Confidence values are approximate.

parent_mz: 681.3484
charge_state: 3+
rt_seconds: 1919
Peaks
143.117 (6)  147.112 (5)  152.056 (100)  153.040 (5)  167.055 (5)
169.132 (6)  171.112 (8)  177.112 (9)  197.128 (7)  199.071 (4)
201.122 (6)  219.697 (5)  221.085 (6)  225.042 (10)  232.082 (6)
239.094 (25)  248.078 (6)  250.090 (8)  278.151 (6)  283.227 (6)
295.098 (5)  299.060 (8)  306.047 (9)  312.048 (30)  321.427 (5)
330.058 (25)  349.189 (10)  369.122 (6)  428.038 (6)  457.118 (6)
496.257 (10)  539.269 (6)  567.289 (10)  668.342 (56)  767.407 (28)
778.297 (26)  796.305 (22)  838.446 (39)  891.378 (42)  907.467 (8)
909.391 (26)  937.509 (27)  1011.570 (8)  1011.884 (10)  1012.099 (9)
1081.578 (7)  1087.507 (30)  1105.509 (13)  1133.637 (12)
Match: EDDDLAHIPVVAVTAFAMK [99%]
PTMs: none; Intensity explained: 54%; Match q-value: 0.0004; From protein: Response regulator receiver protein DivK (divK, A0A0H3C9D0); Measured neutral mass: 2041.023 Da; Residues whose order the peaks leave open: E1-H7, P9-V10
Ions assigned:
143.117  internal VA-CO
147.112  y1
169.132  internal PV-CO
171.112  internal VA
197.128  internal PV
201.122  internal VT
278.151  y2
349.189  y3
457.118  b4-H2O
496.257  y4
567.289  y5
668.342  y6
767.407  y7
778.297  b7-H2O
796.305  b7
838.446  y8
891.378  b8-H2O
909.391  b8
937.509  y9
1087.507  b10-H2O
1105.509  b10
1133.637  y11

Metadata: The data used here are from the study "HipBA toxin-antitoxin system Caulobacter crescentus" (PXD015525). Origin (species): Caulobacter vibrioides NA1000. The study examines three hipBA toxin-antitoxin modules in Caulobacter crescentus and their role in antibiotic persistence and phosphorylation of aminoacyl-tRNA synthetases. These runs are an initial phosphoproteome of unstressed wild-type NA1000 in exponential growth, analysed as strong cation exchange fractions enriched for phosphopeptides. The protease here was trypsin. MS/MS on Q Exactive, fragmentation by HCD.